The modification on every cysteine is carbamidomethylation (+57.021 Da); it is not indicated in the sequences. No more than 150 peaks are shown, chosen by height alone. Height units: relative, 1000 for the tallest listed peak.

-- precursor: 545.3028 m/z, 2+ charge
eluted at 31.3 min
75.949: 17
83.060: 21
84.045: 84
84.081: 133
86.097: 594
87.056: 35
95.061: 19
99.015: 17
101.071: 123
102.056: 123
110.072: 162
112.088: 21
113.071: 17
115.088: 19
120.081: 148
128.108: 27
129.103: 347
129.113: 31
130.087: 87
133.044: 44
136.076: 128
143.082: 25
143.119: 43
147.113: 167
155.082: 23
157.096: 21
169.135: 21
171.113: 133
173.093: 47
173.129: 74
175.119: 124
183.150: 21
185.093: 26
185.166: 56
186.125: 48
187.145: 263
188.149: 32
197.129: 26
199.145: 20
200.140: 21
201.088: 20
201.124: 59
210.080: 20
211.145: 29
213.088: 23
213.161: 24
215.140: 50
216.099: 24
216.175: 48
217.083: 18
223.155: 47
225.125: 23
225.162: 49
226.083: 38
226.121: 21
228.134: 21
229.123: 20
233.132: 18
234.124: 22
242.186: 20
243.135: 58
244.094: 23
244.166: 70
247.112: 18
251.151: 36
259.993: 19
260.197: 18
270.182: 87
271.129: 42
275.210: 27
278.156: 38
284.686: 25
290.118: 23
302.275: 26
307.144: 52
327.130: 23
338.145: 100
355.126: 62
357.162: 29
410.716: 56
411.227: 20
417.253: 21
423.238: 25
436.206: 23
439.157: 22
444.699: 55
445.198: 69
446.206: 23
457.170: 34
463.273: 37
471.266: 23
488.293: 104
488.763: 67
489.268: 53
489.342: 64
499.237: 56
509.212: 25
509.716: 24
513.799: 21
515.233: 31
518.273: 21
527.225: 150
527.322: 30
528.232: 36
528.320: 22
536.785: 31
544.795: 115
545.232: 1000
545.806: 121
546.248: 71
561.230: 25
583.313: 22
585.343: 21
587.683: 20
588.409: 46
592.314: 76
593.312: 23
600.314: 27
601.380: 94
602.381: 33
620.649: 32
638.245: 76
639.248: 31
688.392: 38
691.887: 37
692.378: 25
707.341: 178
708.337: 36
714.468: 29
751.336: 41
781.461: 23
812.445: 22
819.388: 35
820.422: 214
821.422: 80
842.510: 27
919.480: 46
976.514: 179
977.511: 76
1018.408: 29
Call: IGVLDEGKMK
Confidence in the match: confident, 99%
Formula: C47H84N12O15S; Calculated monoisotopic mass: 1088.5900 Da; Share of listed intensity explained: 34%; Bonds covered: 8 of 9; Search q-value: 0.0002; Protein's organism: Mus musculus; Neutral mass: 1088.591 Da
Fragment matches: 86.097 immonium L/I; 129.103 y1-H2O+; 820.422 y7+; 976.514 y9+; 707.341 y6+; 147.113 y1+; 171.113 b2+; 84.081 immonium K-NH3; 102.056 immonium E; 130.087 y1-NH3+; 270.182 b3+; 84.045 immonium E-H2O; 821.422 y7+ M+1; 977.511 y9+ M+1; 592.314 y5+; 488.763 y9++; 410.716 y7++; 489.268 y9++ M+1; 143.119 a2+; 278.156 y2+; 463.273 y4+; 708.337 y6+ M+1; 536.785 precursor-NH3++; 446.206 internal-EGKM; 812.445 b8+; 242.186 a3+

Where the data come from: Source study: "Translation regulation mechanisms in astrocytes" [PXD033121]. Species of origin: Mus musculus. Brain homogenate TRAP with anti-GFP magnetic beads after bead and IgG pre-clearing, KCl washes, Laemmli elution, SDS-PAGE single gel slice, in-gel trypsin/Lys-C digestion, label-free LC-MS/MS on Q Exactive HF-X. Proteins were cut into peptides with trypsin. Fragmentation was carried out by HCD.